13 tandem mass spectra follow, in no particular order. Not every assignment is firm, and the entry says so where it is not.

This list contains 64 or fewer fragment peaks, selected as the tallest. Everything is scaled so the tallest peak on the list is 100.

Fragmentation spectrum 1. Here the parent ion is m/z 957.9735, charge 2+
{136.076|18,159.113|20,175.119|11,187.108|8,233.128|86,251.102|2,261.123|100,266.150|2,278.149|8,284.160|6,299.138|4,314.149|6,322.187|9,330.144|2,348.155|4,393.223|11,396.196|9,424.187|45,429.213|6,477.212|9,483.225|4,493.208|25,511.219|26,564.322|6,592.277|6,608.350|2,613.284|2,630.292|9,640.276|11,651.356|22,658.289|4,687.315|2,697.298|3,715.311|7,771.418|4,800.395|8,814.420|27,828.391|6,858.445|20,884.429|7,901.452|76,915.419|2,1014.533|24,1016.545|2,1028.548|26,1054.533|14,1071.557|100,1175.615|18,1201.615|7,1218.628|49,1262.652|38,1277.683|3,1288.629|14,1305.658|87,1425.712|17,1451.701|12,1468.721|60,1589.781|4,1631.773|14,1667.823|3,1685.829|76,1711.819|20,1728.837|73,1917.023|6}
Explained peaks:
175.119: y1 +R
322.187: y2 +F
393.223: y3 +A
564.322: y4 +K(+43.01)
651.356: y5 +S
814.420: y6 +Y
901.452: y7 +S
1014.533: y8 +L
1071.557: y9 +G
1218.628: y10 +F
1305.658: y11 +S
1468.721: y12 +Y
1631.773: y13 +Y
1728.837: y14 +P
187.108: b2 +SV
284.160: b3 +P
884.429: y7-NH3
1054.533: y9-NH3
1288.629: y11-NH3
1451.701: y12-NH3
1711.819: y14-NH3
266.150: b3-H2O
429.213: b4-H2O
592.277: b5-H2O
159.113: a2
233.128: internal PY-CO
251.102: internal YS
261.123: internal PY
424.187: internal PYY
511.219: internal PYYS
658.289: internal PYYSF
715.311: internal PYYSFG
136.076: immonium Y
Ranking:
1. SVPYYSFGLSYSK(+43.01)AFR 0.90
PTMs: carbamylation on K13
Calculated mass: 1913.9312 Da
Measured neutral mass: 1913.932 Da

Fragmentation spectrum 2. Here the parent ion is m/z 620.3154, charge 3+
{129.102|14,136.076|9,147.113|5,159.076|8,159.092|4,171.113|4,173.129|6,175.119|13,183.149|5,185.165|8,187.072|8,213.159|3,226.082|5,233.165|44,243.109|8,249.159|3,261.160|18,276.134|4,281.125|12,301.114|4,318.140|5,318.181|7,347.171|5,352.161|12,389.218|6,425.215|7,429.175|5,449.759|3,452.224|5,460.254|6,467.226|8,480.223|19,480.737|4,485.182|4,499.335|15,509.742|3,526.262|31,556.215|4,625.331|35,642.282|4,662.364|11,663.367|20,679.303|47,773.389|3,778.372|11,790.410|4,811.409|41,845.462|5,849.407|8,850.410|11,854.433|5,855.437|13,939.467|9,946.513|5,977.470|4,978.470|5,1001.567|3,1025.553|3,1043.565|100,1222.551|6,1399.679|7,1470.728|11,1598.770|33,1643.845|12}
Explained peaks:
175.119: y1 +R
499.335: y4 +PVK
845.462: y7 +SC(+57.02)V
946.513: y8 +T
1043.565: y9 +P
1399.679: y13
1470.728: y14 +A
1598.770: y16 +GA
261.160: b2 +FL
318.181: b3 +G
389.218: b4 +A
460.254: b5 +A
1025.553: y9-H2O
233.165: a2
226.082: internal AGN(-17.03)
Ranking:
1. FLGAAGN(-17.03)AMPTSC(+57.02)VPVKR 0.70
Measured neutral mass: 1857.924 Da

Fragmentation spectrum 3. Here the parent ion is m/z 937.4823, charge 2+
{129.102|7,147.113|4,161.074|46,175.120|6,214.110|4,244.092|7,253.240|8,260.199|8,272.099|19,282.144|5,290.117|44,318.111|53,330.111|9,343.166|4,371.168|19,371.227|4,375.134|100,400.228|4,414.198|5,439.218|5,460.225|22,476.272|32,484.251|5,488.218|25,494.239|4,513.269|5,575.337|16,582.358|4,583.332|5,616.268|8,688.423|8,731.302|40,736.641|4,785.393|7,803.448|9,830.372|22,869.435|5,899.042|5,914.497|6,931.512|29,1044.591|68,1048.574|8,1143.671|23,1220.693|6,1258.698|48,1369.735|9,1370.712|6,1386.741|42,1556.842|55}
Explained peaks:
147.113: y1 +K
260.199: y2 +I
476.272: y4 +SE
575.337: y5 +V
688.423: y6 +I
803.448: y7 +D
931.512: y8 +Q
1044.591: y9 +I
1143.671: y10 +V
1258.698: y11 +D
1386.741: y12 +Q
1556.842: y14 +GL
318.111: b2 +(+57.02)-ME
375.134: b3 +G
488.218: b4 +L
616.268: b5 +Q
731.302: b6 +D
830.372: b7 +V
129.102: y1-H2O
371.227: y3-H2O
914.497: y8-NH3
1369.735: y12-NH3
161.074: a1
290.117: a2
460.225: a4
244.092: internal QD
414.198: internal GLQD
Ranking:
1. (+57.02)-MEGLQDVIQDIVSEIK 0.50
2. M(+57.02)EGLQDVIQDIVSEIK 0.10
3. ME(+57.02)GLQDVIQDIVSEIK 0.10
Too few site-determining ions to place the modification firmly.
Measured neutral mass: 1872.950 Da

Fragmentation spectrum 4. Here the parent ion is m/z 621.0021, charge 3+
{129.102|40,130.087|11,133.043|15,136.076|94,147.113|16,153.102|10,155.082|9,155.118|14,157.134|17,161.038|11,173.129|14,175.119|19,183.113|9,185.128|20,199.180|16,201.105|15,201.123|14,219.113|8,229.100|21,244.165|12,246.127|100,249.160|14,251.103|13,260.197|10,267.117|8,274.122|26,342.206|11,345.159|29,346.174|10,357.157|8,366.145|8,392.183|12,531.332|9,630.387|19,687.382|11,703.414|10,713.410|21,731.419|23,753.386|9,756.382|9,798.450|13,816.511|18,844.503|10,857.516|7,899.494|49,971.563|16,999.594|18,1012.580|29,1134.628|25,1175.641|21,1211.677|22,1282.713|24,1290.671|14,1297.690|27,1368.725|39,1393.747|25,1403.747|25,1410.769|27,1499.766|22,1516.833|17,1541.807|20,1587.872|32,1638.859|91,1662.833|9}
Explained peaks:
147.113: y1 +K
260.197: y2 +L
798.450: y7
899.494: y8 +T
1012.580: y9 +L
1175.641: y10 +Y
1290.671: y11 +D
1403.747: y12 +L
1516.833: y13 +L
1587.872: y14 +A
274.122: b2 +C(+57.02)L
345.159: b3 +A
129.102: y1-H2O
130.087: y1-NH3
133.043: a1
246.127: a2
392.183: internal LDY
136.076: immonium Y
Ranking:
1. C(+57.02)LALLDYLTN(-17.03)NKAQLK 0.35
2. C(+57.02)LALLDYLTNN(-17.03)KAQLK 0.35
Too few site-determining ions to place the modification firmly.
Measured neutral mass: 1859.984 Da

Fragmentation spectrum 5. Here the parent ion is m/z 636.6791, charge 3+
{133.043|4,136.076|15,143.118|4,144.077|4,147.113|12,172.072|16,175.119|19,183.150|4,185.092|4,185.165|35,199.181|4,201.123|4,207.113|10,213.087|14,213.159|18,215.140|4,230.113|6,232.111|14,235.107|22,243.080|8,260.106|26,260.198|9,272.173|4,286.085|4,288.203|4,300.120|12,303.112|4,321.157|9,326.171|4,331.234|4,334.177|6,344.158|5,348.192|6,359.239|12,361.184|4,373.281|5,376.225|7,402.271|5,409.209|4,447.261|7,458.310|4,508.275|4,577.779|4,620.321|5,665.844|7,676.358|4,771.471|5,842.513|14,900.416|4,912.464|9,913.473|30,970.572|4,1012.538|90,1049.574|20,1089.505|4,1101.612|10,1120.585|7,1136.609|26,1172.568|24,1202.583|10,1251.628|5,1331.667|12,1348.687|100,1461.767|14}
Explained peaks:
147.113: y1 +K
260.198: y2 +L
373.281: y3 +L
1049.574: y9
1136.609: y10 +S
1251.628: y11 +D
1348.687: y12 +P
1461.767: y13 +L
213.159: b2 +IV
376.225: b3 +Y
447.261: b4 +A
1331.667: y12-NH3
665.844: y12-H2O²⁺
185.165: a2
300.120: internal PDS
326.171: internal LPD
334.177: internal VYA
348.192: internal YAL
136.076: immonium Y
Ranking:
1. IVYALPDSPDGNH(+57.02)VLLK 0.60
2. IVYALPDSPD(+57.02)GNHVLLK 0.10
Too few site-determining ions to place the modification firmly.
Measured neutral mass: 1907.015 Da

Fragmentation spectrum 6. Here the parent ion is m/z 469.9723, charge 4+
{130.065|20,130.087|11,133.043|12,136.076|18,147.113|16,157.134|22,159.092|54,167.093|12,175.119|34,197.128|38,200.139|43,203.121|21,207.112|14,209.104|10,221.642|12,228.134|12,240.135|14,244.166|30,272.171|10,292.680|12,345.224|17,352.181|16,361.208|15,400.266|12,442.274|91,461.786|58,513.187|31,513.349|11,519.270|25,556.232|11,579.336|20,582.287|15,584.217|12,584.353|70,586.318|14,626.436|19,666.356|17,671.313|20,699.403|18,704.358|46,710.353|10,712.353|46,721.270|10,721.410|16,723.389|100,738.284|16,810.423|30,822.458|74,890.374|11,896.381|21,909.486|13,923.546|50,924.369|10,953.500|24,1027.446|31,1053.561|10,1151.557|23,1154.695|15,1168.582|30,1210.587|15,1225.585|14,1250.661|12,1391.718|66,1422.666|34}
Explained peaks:
175.119: y1 +R
345.224: y3 +GL
442.274: y4 +P
221.642: y4²⁺
579.336: y5 +H
723.389: y7 +GS
822.458: y8 +V
953.500: y9 +M
513.187: b4
584.217: b5 +A
924.369: b8 +PGW
133.043: a1
556.232: a5
896.381: a8
159.092: immonium W
Ranking:
1. C(+57.02)GTH(+57.02)APGWMVGSHPGLR 0.45
2. (+57.02)-C(+57.02)GTHAPGWMVGSHPGLR 0.30
Too few site-determining ions to place the modification firmly.
Measured neutral mass: 1875.860 Da

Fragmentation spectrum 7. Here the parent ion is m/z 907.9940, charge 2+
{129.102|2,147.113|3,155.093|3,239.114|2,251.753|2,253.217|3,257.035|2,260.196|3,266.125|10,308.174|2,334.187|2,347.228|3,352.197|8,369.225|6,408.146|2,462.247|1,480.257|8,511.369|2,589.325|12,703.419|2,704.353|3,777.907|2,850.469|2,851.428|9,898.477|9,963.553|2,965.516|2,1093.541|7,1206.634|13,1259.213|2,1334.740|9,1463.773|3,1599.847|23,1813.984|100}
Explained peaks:
147.113: y1 +K
260.196: y2 +I
347.228: y3 +S
589.325: y5 +NQ
704.353: y6 +D
851.428: y7 +F
1093.541: y9 +EL
1206.634: y10 +L
1334.740: y11 +K
1599.847: y13 +HQ
352.197: b3 +LTH
480.257: b4 +Q
850.469: b7 +KLE
963.553: b8 +L
777.907: b13²⁺
129.102: y1-H2O
334.187: b3-H2O
462.247: b4-H2O
703.419: b6-H2O
898.477: precursor-H2O²⁺
1813.984: precursor
239.114: internal TH
266.125: internal HQ
Ranking:
1. LTHQKLELFDNQSIK at M+1 0.99
PTMs: none
Calculated mass: 1812.9734 Da
Measured neutral mass: 1813.973 Da (M+1 peak)

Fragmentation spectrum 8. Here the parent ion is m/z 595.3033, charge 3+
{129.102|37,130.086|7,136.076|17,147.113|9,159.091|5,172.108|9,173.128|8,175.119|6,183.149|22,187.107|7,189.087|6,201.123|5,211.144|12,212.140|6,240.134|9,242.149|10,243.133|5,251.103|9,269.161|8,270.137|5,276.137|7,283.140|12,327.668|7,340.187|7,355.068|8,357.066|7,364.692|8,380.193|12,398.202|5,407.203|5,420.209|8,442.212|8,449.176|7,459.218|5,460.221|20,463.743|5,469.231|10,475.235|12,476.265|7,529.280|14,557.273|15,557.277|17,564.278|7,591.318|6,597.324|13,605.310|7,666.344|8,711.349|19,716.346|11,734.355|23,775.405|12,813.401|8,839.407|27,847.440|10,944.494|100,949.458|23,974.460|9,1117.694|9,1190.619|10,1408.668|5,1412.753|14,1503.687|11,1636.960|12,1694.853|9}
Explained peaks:
476.265: y4
605.310: y5 +E
734.355: y6 +E
847.440: y7 +L
944.494: y8 +P
276.137: b2 +KM(+15.99)
460.221: b4 +PS
557.277: b5 +P
327.668: b6²⁺ +P
711.349: b7 +G
839.407: b8 +Q
420.209: b8²⁺
243.133: y2-H2O
716.346: y6-H2O
463.743: y8-H2O²⁺
212.140: b2-CH4SO
442.212: b4-H2O
270.137: b5-H2O²⁺
775.405: b8-CH4SO
529.280: a5
283.140: internal PGQ
340.187: internal PLE
380.193: internal PPGQ
469.231: internal PLEE
564.278: internal PSPPGQ
597.324: internal PLEEK
Ranking:
1. KM(+15.99)PSPPGQPLEEKSEL at M+1 0.90
2. KMP(+15.99)SPPGQPLEEKSEL at M+1 0.10
Too few site-determining ions to place the modification firmly.
PTMs: oxidation on M2
Calculated mass: 1781.8870 Da
Measured neutral mass: 1782.888 Da (M+1 peak)

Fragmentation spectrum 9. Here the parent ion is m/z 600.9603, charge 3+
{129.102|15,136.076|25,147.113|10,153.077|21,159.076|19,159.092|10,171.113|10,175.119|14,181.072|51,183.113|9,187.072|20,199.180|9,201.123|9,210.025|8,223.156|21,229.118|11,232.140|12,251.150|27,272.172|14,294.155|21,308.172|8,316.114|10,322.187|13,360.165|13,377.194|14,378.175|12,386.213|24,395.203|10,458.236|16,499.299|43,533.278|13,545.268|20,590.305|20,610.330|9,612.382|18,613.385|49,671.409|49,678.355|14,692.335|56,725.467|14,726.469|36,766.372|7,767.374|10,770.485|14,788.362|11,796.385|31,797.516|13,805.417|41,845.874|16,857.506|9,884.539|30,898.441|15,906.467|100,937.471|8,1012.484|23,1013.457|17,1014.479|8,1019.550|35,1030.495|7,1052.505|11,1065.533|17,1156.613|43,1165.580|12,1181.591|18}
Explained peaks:
175.119: y1 +R
322.187: y2 +F
678.355: y5 +NEI
898.441: y7 +GY
171.113: b1 +(+57.02)-I
308.172: b2 +H
590.305: b5 +APN
136.076: immonium Y
Ranking:
1. (+57.02)-IHAPNPTDGYNEIFR 0.25
2. IH(+57.02)APNPTDGYNEIFR 0.10
Too few site-determining ions to place the modification firmly.
Measured neutral mass: 1799.859 Da

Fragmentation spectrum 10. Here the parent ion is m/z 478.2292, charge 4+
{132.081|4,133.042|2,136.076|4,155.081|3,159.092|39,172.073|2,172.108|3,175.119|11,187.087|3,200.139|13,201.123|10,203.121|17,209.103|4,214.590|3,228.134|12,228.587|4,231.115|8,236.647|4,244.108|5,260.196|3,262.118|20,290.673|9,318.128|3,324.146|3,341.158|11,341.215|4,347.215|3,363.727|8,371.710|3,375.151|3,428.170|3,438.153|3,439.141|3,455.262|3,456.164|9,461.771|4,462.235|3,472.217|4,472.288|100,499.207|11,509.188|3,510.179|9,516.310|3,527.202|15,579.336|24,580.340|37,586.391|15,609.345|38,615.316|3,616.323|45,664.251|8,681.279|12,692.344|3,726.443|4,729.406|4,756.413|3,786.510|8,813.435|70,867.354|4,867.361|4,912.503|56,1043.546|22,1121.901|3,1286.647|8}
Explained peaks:
175.119: y1 +R
472.288: y4 +PSL
236.647: y4²⁺
609.345: y5 +H
756.413: y6 +F
813.435: y7 +G
912.503: y8 +V
1043.546: y9 +M
615.316: y10²⁺ +W
1286.647: y11 +G
692.344: y12²⁺ +P
456.164: b4
228.587: b4²⁺
527.202: b5 +A
681.279: b7 +PG
867.354: b8 +W
455.262: y4-NH3
228.134: y4-NH3²⁺
438.153: b4-H2O
509.188: b5-H2O
133.042: a1
428.170: a4
499.207: a5
155.081: internal PG
201.123: internal SL
203.121: internal MV-CO
209.103: internal HA
231.115: internal MV
244.108: internal GW
318.128: internal WM
341.158: internal PGW
159.092: immonium W
Ranking:
1. C(+57.02)GTHAPGWMVGFHPSLR 0.75
Measured neutral mass: 1908.888 Da

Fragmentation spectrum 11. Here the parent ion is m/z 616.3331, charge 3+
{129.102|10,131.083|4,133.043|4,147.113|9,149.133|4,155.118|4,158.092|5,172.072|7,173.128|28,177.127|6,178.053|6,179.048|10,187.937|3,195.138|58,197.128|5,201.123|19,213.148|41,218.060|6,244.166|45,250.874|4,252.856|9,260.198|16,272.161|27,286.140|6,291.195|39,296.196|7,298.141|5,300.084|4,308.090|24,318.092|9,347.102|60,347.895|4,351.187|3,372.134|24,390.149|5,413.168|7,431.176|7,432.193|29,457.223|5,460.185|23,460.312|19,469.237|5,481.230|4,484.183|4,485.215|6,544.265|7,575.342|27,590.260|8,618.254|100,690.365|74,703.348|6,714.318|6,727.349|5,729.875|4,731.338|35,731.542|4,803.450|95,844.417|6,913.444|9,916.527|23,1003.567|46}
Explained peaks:
147.113: y1 +K
260.198: y2 +I
460.312: y4 +SL
575.342: y5 +D
690.365: y6 +D
803.450: y7 +L
916.527: y8 +L
1003.567: y9 +S
272.161: b2 +(+57.02)-TI
432.193: b3 +C(+57.02)
618.254: b5 +GE
731.338: b6 +I
844.417: b7 +L
129.102: y1-H2O
913.444: b8-H2O
131.083: a1
244.166: a2
590.260: a5
703.348: a6
173.128: internal LS-CO
201.123: internal LS
218.060: internal C(+57.02)G
300.084: internal DDS-H2O
318.092: internal DDS
347.102: internal C(+57.02)GE
431.176: internal LDDS
460.185: internal IC(+57.02)GE
133.043: immonium C(cam)
Ranking:
1. (+57.02)-TIC(+57.02)GEILSLLDDSLIK 0.70
Measured neutral mass: 1845.977 Da

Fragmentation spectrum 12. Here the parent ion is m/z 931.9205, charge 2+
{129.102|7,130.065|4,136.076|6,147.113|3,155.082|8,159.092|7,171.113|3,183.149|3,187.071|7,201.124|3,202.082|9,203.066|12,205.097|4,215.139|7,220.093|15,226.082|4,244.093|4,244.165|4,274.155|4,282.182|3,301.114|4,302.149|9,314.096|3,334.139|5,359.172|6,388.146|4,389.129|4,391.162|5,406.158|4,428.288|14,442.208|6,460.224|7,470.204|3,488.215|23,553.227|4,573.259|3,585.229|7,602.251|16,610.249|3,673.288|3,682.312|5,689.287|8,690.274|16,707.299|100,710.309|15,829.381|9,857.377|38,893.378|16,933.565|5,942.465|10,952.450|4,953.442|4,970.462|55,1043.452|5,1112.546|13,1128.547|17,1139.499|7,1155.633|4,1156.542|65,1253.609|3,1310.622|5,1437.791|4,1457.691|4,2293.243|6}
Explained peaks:
220.093: y2 +NS
406.158: y4 +GE
553.227: y5 +F
610.249: y6 +G
707.299: y7 +P
893.378: y8 +W
573.259: b5
710.309: b6 +H
857.377: b7 +F
970.462: b8 +L
1156.542: b9 +W
1253.609: b10 +P
1310.622: b11 +G
1457.691: b12 +F
202.082: y2-H2O
203.066: y2-NH3
388.146: y4-H2O
389.129: y4-NH3
689.287: y7-H2O
690.274: y7-NH3
952.450: b8-H2O
953.442: b8-NH3
1139.499: b9-NH3
201.124: a2
682.312: a6
829.381: a7
942.465: a8
1128.547: a9
155.082: internal PG
187.071: internal GE
205.097: internal GF
226.082: internal EN-H2O
244.093: internal EN
301.114: internal GEN
302.149: internal PGF
334.139: internal FGE
359.172: internal PGFG
391.162: internal GFGE
488.215: internal PGFGE
159.092: immonium W
Ranking:
1. LDNTEHFLWPGFGENS 0.99
PTMs: none
Calculated mass: 1861.8271 Da
Measured neutral mass: 1861.826 Da
Cleavage: one end was not made by the enzyme

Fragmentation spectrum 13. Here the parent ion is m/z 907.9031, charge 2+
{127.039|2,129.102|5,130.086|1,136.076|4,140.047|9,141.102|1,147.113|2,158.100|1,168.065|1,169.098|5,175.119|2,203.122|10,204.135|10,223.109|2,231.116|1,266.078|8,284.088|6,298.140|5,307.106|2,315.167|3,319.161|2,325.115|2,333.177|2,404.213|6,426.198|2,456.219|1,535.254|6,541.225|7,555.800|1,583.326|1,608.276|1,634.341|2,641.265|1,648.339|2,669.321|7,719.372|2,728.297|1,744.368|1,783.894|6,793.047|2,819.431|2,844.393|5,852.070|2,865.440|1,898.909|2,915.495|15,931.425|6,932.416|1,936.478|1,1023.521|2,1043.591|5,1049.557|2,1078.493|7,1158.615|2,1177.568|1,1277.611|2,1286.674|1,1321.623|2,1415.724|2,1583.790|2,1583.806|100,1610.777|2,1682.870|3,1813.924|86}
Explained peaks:
147.113: y1 +K
204.135: y2 +G
319.161: y3 +N(+0.98)
456.219: y4 +H
844.393: y7 +PYQ
931.425: y8 +S
1078.493: y9 +F
1177.568: y10 +V
1321.623: y12 +GS
129.102: y1-H2O
130.086: y1-NH3
223.109: a2
898.909: precursor-H2O²⁺
136.076: immonium Y
Ranking:
1. YSQDGSVFSPYQHN(+0.98)GK 0.90
PTMs: deamidation on N14
Calculated mass: 1813.7907 Da
Measured neutral mass: 1813.792 Da

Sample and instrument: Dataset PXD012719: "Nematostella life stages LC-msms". The material is from Nematostella vectensis. The sample was digested using trypsin. These spectra were measured on Q Exactive. Peaks come from MaxQuant's processed lists, in which most multiply charged fragments are given as 1+.